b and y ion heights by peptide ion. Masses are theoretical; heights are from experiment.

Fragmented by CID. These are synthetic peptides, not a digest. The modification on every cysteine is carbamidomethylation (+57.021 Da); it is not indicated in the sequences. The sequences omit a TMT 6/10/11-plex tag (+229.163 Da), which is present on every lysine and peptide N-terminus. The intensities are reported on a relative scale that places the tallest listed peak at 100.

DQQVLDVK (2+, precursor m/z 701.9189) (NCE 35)
345.197	12	b1
376.276	15	y1
473.256	8	b2
475.344	97	y2
590.371	12	y3
601.314	23	b3
802.524	10	y5
813.467	12	b5
928.494	100	b6
930.582	6	y6
1027.562	13	b7
1058.641	9	y7

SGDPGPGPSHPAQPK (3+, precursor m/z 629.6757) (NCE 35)
374.224	1	b2
376.276	4	y1
385.242	4	y5++
453.772	2	y6++
473.328	26	y2
489.251	89	b3
545.814	12	y8++
559.775	13	b10++
574.325	1	y9++
586.303	2	b4
601.387	7	y3
608.301	11	b11++
622.851	8	y10++
643.325	5	b5
651.362	1	y11++
672.424	3	y4
699.888	100	y12++
707.849	10	b13++
757.402	1	y13++
769.477	38	y5
797.399	4	b7
906.536	2	y6
981.484	5	b9
1090.621	1	y8
1118.543	7	b10

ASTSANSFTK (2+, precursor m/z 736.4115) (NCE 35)
301.207	64	b1
376.276	90	y1
388.239	58	b2
477.323	100	y2
489.287	51	b3
576.319	69	b4
624.392	72	y3
647.356	62	b5
711.424	94	y4
761.399	67	b6
825.467	93	y5
848.431	54	b7
896.504	72	y6
983.536	89	y7
995.500	44	b8
1084.584	58	y8
1096.547	53	b9
1171.616	100	y9

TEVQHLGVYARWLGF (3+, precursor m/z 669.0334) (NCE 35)
223.108	3	y2
331.218	2	b1
336.192	1	y3
412.727	97	b5++
456.740	2	y7++
460.260	16	b2
469.269	72	b6++
497.780	50	b7++
506.274	2	y8++
522.271	3	y4
534.785	6	y9++
547.314	39	b8++
559.329	18	b3
591.327	6	y10++
628.845	25	b9++
678.372	9	y5
687.387	99	b4
742.415	16	b11++
749.409	20	y6
773.420	5	y13++
824.446	22	b5
835.454	21	b12++
837.941	2	y14++
891.996	37	b13++
912.473	49	y7
920.507	18	b14++
937.530	3	b6
994.552	2	b7
1011.541	15	y8
1068.562	100	y9
1181.647	21	y10
1318.705	1	y11

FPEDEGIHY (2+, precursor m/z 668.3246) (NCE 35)
319.140	29	y2
377.239	8	b1
432.224	1	y3
489.246	8	y4
577.788	89	b8++
603.334	5	b3
618.288	22	y5
718.361	46	b4
733.315	3	y6
847.404	14	b5
904.425	17	b6
959.411	9	y8
1017.509	100	b7

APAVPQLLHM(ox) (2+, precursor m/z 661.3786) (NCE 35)
301.207	18	b1
303.112	27	y2
398.260	1	b2
416.196	8	y3
469.297	5	b3
511.279	2	y9++
529.280	5	y4
568.366	60	b4
578.856	87	b9++
754.392	30	y6
793.477	16	b6
853.460	2	y7
906.561	27	b7
1019.645	100	b8
1021.550	27	y9
1156.704	2	b9

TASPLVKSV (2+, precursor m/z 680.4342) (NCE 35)
331.218	24	b1
402.255	31	b2
436.294	1	y6++
489.287	56	b3
562.376	38	y3
578.379	100	b7++
586.340	1	b4
621.895	56	b8++
661.445	17	y4
699.424	17	b5
774.529	5	y5
798.492	25	b6
871.581	90	y6
958.613	42	y7
1029.651	33	y8

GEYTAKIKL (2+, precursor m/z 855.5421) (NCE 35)
287.192	3	b1
416.234	20	b2
480.355	3	y4++
489.360	30	y2
515.873	4	y5++
554.824	14	b6++
566.397	5	y6++
579.298	13	b3
602.444	24	y3
611.366	12	b7++
647.929	30	y7++
680.345	13	b4
712.450	6	y8++
751.382	11	b5
789.995	100	b8++
959.702	21	y4
1030.739	24	y5
1108.640	34	b6
1131.786	21	y6
1221.724	28	b7
1294.850	23	y7
1423.892	6	y8

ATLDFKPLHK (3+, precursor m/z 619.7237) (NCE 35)
188.642	2	y1++
257.171	1	y2++
301.207	21	b1
313.713	3	y3++
362.239	4	y4++
376.276	49	y1
402.255	5	b2
513.335	22	y2
515.339	9	b3
540.868	22	y5++
567.850	98	b6++
616.376	1	b7++
626.419	2	y3
630.366	100	b4
671.916	7	y7++
672.918	30	b8++
723.471	70	y4
728.458	8	y8++
741.448	26	b9++
777.434	7	b5
778.982	13	y9++
1080.729	31	y5
1134.692	2	b6
1344.829	1	b8

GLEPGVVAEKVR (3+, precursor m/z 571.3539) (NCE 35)
175.119	10	y1
274.187	2	y2
287.192	6	b1
316.226	20	y3++
400.276	10	b2
416.266	7	y5++
465.800	12	y6++
515.335	6	y7++
529.318	69	b3
543.845	3	y8++
592.372	100	y9++
626.371	2	b4
631.445	5	y3
656.893	17	y10++
683.393	35	b5
713.435	13	y11++
719.937	41	b10++
760.488	8	y4
769.471	71	b11++
782.461	35	b6
831.525	17	y5
881.529	6	b7
930.593	10	y6
952.567	2	b8
1029.662	5	y7
1081.609	9	b9
1183.736	10	y9

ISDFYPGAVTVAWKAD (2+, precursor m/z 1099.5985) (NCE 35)
343.254	4	b1
430.286	7	b2
545.313	46	b3
559.824	5	y8++
562.340	14	y3
595.343	5	y9++
672.380	5	y11++
692.382	37	b4
748.419	18	y4
753.911	7	y12++
819.456	32	y5
827.446	25	y13++
855.445	65	b5
884.959	4	y14++
918.525	26	y6
928.475	9	y15++
952.498	16	b6
997.561	51	b14++
1009.519	28	b7
1019.572	42	y7
1033.080	100	b15++
1080.556	21	b8
1118.641	11	y8
1179.625	9	b9
1189.678	5	y9
1246.699	11	y10
1280.672	7	b10
1343.752	79	y11
1379.741	9	b11
1450.778	7	b12
1506.815	14	y12
1636.857	4	b13
1653.884	28	y13
1855.943	9	y15